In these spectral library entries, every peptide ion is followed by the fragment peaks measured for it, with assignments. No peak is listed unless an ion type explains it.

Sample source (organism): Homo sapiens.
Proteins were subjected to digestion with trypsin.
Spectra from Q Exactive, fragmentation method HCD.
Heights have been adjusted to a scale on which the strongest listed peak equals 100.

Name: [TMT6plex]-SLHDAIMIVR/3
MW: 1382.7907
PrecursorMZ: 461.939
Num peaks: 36
104.053 2 imm. M
110.072 100 imm. H
112.087 1 imm. R-NH3
158.092 5 y1-NH3
175.119 19 y1
185.129 3 AI internal
185.165 3 IV-CO internal
187.071 1 DA internal
213.160 2 IV internal
217.137 8 IM-CO internal
230.170 12 intact tag
245.132 9 IM internal
253.093 4 HD internal
257.161 9 y2-NH3
274.188 4 y2
284.176 22 b3++
289.208 4 a1
300.155 5 DAI internal
316.168 3 AIM internal
317.202 25 b1
341.690 46 b4++
358.218 1 IMI internal
370.245 1 y3-NH3
377.209 8 b5++
387.270 7 y3
402.291 15 a2
412.276 4 b2-H2O
430.286 48 b2
431.196 1 DAIM internal
501.287 1 y4-NH3
518.312 21 y4
567.343 3 b3
631.395 10 y5
682.374 4 b4
702.433 9 y6
817.461 10 y7
Chance of being right: 99%

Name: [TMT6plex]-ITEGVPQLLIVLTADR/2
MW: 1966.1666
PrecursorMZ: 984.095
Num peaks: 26
101.072 7 imm. Q
175.120 45 y1
226.119 17 PQ internal
230.171 100 intact tag
242.152 10 QL internal
288.121 8 TEG internal
315.260 33 a1
339.204 11 PQL internal
343.255 38 b1
444.302 12 b2
452.291 9 PQLL internal
545.354 7 a3
573.347 23 b3
630.369 55 b4
674.381 12 y6
701.441 28 a5
729.437 74 b5
900.556 8 y8
954.556 12 b7
975.080 10 precursor-H2O++
1067.629 12 b8
1180.710 8 b9
1238.752 84 y11
1394.845 26 y13
1523.886 11 y14
1624.932 31 y15
Chance of being right: 99%

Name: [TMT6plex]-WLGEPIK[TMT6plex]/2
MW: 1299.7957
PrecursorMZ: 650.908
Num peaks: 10
230.171 100 intact tag
376.277 42 y1
388.256 10 a1
416.252 21 b1
529.335 9 b2
687.404 9 a4
715.395 20 b4
772.479 15 y5
885.564 11 y6
925.529 3 b6
Chance of being right: 95%

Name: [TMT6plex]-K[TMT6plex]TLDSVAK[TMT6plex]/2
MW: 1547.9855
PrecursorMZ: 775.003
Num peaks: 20
230.171 100 intact tag
376.276 40 y1
447.314 23 y2
458.800 6 b4++
551.850 3 b6++
559.436 15 a1
587.431 25 b1
633.414 55 y4
660.487 8 a2
688.487 13 b2
748.441 13 y5
765.995 11 precursor-H2O++
801.563 7 b3
861.527 7 y6
916.591 62 b4
962.571 22 y7
1003.622 15 b5
1074.689 9 a6
1102.697 18 b6
1173.722 10 b7
Chance of being right: 99%

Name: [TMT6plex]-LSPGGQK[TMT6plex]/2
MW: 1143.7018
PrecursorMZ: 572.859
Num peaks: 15
155.081 1 PG internal
230.170 100 intact tag
315.259 22 a1
340.161 2 PGGQ internal
343.254 32 b1
358.222 2 y5++
376.276 17 y1
402.291 9 a2
430.287 27 b2
504.332 5 y2
618.377 12 y4
641.383 1 b5
715.430 47 y5
769.443 2 b6
802.463 32 y6
Chance of being right: 99%

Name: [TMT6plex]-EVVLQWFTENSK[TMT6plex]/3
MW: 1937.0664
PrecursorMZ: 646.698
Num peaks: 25
101.072 12 imm. Q
120.081 47 imm. F
159.092 100 imm. W
230.171 43 intact tag
242.151 4 LQ internal
359.214 17 b1
376.277 52 y1
430.290 8 a2
458.282 39 b2
463.310 29 y2
557.352 87 b3
560.326 9 y3-NH3
577.353 42 y3
670.436 60 b4
689.371 9 y4-NH3
706.396 24 y4
770.500 12 a5
790.417 10 y5-NH3
798.495 98 b5
807.443 37 y5
936.504 4 y6-H2O
937.492 5 y6-NH3
954.516 10 y6
956.586 4 a6
984.578 8 b6
Chance of being right: 99%